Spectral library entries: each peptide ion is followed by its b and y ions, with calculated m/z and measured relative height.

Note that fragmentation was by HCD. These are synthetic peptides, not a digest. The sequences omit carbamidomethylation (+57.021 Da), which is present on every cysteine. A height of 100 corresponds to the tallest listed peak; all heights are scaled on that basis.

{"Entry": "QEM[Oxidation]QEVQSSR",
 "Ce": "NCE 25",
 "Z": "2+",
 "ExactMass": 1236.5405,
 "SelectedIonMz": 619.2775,
 "productMz": [175.119,258.108,262.151,349.183,405.144,417.209,477.242,490.727,533.202,555.248,576.310,662.245,705.353,761.313,833.411,889.372,980.447,1109.489],
 "intensity": [9,27,19,77,25,3,100,34,3,5,67,5,44,5,37,4,28,4],
 "assignment": ["y1","b2","y2","y3","b3","y7^2","y4","y8^2","b4","y9^2","y5","b5","y6","b6","y7","b7","y8","y9"]}

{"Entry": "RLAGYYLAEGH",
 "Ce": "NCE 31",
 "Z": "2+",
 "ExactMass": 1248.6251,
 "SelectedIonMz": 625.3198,
 "productMz": [156.077,213.098,342.141,413.178,419.235,454.753,526.262,724.378,837.462,908.499,1037.542,1094.563],
 "intensity": [100,38,13,14,3,3,2,10,14,18,27,39],
 "assignment": ["y1","y2","y3","y4","b7^2","b8^2","y5","b6","b7","b8","b9","b10"]}

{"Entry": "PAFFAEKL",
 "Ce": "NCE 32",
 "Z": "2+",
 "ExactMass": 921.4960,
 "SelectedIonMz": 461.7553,
 "productMz": [132.102,169.097,260.197,316.166,389.239,460.277,463.234,534.271,607.345,663.314,754.413,825.451],
 "intensity": [57,100,52,46,16,24,16,16,28,10,36,31],
 "assignment": ["y1","b2","y2","b3","y3","y4","b4","b5","y5","b6","y6","y7"]}

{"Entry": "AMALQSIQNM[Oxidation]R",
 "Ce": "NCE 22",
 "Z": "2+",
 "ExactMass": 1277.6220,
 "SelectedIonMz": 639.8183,
 "productMz": [175.119,203.085,274.122,322.154,387.206,436.197,446.719,503.261,515.265,538.779,564.256,602.297,604.300,677.340,715.381,764.372,843.439,892.431,957.482,1005.515,1076.552,1104.518],
 "intensity": [5,20,62,8,39,30,14,33,26,39,56,12,5,26,9,100,8,85,3,18,21,3],
 "assignment": ["y1","b2","b3","y2","b4","y3","y7^2","y8^2","b5","y9^2","y4","b6","y10^2","y5","b7","y6","b8","y7","b9","y8","y9","b10"]}

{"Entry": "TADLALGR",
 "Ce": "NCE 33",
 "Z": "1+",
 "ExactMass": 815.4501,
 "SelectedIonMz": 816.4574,
 "productMz": [173.092,175.119,232.140,288.119,345.224,401.203,416.262,472.240,529.346,585.324,644.373],
 "intensity": [3,16,5,22,3,13,5,22,100,7,6],
 "assignment": ["b2","y1","y2","b3","y3","b4","y4","b5","y5","b6","y6"]}

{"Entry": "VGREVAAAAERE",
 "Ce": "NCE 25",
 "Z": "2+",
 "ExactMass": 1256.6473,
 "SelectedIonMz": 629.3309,
 "productMz": [148.060,157.097,304.162,313.198,377.714,413.233,433.204,442.241,504.241,541.309,551.286,555.804,575.278,646.315,683.383,717.353,754.421,816.421,825.458,945.464,954.500],
 "intensity": [6,3,57,35,8,4,7,13,11,6,12,100,14,22,12,31,20,24,18,28,41],
 "assignment": ["y1","b2","y2","b3","b8^2","b9^2","y3","b4","y4","b5","y10^2","b11^2","y5","y6","b7","y7","b8","y8","b9","y9","b10"]}

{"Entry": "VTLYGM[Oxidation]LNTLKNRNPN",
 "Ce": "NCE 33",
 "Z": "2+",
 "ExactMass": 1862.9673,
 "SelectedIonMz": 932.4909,
 "productMz": [201.123,230.114,500.258,614.300,694.359,742.395,775.891,832.433,855.480,882.957,956.527,1070.570,1183.654,1250.681,1387.711,1550.774],
 "intensity": [42,81,39,86,53,92,67,47,64,44,78,100,61,31,78,33],
 "assignment": ["b2","y2","y4","y5","y12^2","y6","y13^2","y14^2","y7","y15^2","y8","y9","y10","b11","y12","y13"]}

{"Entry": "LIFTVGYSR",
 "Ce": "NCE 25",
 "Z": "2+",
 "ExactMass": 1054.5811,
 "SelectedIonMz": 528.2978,
 "productMz": [175.119,227.175,262.151,374.244,415.214,425.214,471.756,475.292,482.236,574.360,581.304,682.352,829.420,942.504],
 "intensity": [1,61,2,7,16,5,1,5,44,1,25,29,100,3],
 "assignment": ["y1","b2","y2","b3","y7^2","y3","y8^2","b4","y4","b5","y5","y6","y7","y8"]}

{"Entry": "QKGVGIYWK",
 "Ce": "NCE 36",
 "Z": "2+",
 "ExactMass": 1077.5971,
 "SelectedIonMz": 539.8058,
 "productMz": [147.113,257.161,314.182,333.192,475.777,496.255,609.340,666.361,765.429,822.451,932.499,950.546],
 "intensity": [59,2,6,100,9,66,7,59,10,81,3,6],
 "assignment": ["y1","b2","b3","y2","y8^2","y3","y4","y5","y6","y7","b8","y8"]}

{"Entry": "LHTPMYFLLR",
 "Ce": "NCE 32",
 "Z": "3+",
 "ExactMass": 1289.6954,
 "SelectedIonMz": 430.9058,
 "productMz": [175.119,201.147,251.150,274.681,288.203,352.198,401.287,449.251,520.784,548.355,580.291,711.419,743.354,890.423],
 "intensity": [51,2,36,4,51,45,87,4,3,100,24,37,7,2],
 "assignment": ["y1","y3^2","b2","y4^2","y2","b3","y3","b4","y8^2","y4","b5","y5","b6","b7"]}

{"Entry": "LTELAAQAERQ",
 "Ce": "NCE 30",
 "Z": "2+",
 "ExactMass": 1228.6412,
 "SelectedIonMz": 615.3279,
 "productMz": [147.076,215.139,303.178,344.182,432.220,443.741,457.266,503.257,528.303,542.293,599.340,631.316,702.353,727.398,773.390,798.436,886.474,1015.517,1083.579,1116.564],
 "intensity": [35,37,17,46,14,2,10,41,10,5,5,45,89,5,100,2,43,40,7,11],
 "assignment": ["y1","b2","y2","b3","y3","y8^2","b4","y4","b5","b10^2","b6","y5","y6","b7","y7","b8","y8","y9","b10","y10"]}

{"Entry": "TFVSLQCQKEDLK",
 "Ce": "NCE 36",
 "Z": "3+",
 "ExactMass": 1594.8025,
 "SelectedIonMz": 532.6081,
 "productMz": [147.113,249.123,260.197,348.192,375.224,460.729,504.266,524.758,581.300,624.816,632.361,674.350,747.885,760.420,920.451,1048.509,1161.593,1248.625],
 "intensity": [57,83,100,4,13,5,13,12,16,39,18,25,3,12,53,25,8,9],
 "assignment": ["y1","b2","y2","b3","y3","y7^2","y4","y8^2","y9^2","y10^2","y5","y11^2","y12^2","y6","y7","y8","y9","y10"]}

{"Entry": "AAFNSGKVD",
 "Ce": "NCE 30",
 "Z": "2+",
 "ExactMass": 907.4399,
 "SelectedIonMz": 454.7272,
 "productMz": [134.045,143.081,233.113,290.150,310.156,338.674,361.208,383.690,388.208,404.193,418.230,491.225,505.262,619.305,676.341,766.373,775.410,837.410],
 "intensity": [37,44,9,13,2,1,9,52,2,7,34,4,89,100,8,61,6,10],
 "assignment": ["y1","b2","y2","b3","y6^2","b7^2","y3","y7^2","b8^2","b4","y4","b5","y5","y6","b7","y7","b8","y8"]}

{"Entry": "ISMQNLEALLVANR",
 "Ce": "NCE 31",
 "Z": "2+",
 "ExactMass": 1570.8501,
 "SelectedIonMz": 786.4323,
 "productMz": [175.119,201.123,289.162,360.199,459.267,572.352,574.265,620.854,685.436,687.349,756.473,816.392,885.515,887.429,998.599,1000.513,1112.642,1240.701,1371.741,1458.773],
 "intensity": [6,12,8,47,37,38,16,3,34,6,58,2,100,5,39,4,57,18,6,4],
 "assignment": ["y1","b2","y2","y3","y4","y5","b5","y11^2","y6","b6","y7","b7","y8","b8","y9","b9","y10","y11","y12","y13"]}